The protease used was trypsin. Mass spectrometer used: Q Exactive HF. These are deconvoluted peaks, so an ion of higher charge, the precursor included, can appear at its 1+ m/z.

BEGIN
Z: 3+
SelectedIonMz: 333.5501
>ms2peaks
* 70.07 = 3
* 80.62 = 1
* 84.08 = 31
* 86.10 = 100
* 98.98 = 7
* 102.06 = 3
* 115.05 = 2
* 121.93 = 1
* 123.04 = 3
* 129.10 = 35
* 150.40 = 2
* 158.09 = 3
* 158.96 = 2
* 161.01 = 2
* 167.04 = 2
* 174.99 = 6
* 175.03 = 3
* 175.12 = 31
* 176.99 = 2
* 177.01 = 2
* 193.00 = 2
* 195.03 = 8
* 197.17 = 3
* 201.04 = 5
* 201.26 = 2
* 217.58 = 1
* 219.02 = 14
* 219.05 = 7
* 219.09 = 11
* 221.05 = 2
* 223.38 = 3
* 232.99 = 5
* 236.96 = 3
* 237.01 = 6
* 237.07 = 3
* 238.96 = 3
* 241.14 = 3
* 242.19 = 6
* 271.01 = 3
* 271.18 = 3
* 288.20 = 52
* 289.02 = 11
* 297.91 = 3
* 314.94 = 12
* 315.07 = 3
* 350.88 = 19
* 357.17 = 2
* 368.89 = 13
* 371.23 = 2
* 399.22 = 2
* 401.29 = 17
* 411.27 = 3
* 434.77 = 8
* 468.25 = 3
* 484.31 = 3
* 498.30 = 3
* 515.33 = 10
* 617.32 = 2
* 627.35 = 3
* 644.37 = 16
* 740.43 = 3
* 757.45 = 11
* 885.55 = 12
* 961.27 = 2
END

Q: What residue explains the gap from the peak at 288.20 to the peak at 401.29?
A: The peaks are 113.09 apart, matching leucine or isoleucine (L/I) with residue mass 113.08.

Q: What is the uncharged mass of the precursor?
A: It is 997.628 Da, since (m/z − 1.00728) × 3 gives that value.

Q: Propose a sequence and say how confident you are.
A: IKLENLLR (confidence 99%)

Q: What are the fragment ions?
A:
- 84.08: immonium K-NH3
- 86.10: immonium L/I
- 102.06: immonium E
- 158.09: y_1-NH3
- 175.12: y_1
- 242.19: b_2
- 271.18: y_2-NH3
- 288.20: y_2
- 371.23: int KLE
- 401.29: y_3
- 434.77: y_7-NH3++
- 484.31: b_4
- 498.30: y_4-NH3
- 515.33: y_4
- 627.35: y_5-NH3
- 644.37: y_5
- 740.43: y_6-NH3
- 757.45: y_6
- 885.55: y_7

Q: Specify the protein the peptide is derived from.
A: Nucleolar protein 58 (BJF96_g482, A0A2J8EIN3), residues 400 to 407.

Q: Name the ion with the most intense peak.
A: m/z 86.10 is assigned as immonium L/I, that is, the immonium ion of leucine or isoleucine.

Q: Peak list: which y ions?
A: y1, y2, y3, y4, y5, y6 and y7.

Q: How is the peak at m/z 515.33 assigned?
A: At m/z 515.33: y_4, corresponding to the last 4 residues (NLLR), charge 1+.